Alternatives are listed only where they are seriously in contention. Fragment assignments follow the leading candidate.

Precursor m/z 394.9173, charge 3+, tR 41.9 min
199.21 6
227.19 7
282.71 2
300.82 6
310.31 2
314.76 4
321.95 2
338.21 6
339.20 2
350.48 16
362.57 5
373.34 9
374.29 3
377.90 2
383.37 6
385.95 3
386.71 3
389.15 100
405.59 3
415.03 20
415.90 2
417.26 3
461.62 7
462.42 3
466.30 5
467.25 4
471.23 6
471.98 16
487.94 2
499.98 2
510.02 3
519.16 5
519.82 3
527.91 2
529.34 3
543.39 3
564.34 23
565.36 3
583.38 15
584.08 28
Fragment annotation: y6++ 350.48; p-H2O+++ 389.15; y7++ 415.03; b5 583.38
Matches:
- QLIEVSRLPK (0.99)
Modifications: none | Chemical formula: C53H95N15O15 | Monoisotopic mass: 1181.7132 Da | Mass error: +14.2 ppm | Share of listed intensity explained: 44% | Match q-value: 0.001 | Observed mass: 1181.730 Da

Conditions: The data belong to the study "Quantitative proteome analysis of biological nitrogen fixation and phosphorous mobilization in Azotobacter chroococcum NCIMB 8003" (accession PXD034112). The sample: organism: Azotobacter chroococcum; strain: NCIMB 8003; material: cells. Proteins were subjected to digestion with trypsin. Instrument: Orbitrap Fusion (fragmentation by CID). Fragment tolerance: 0.5 m/z.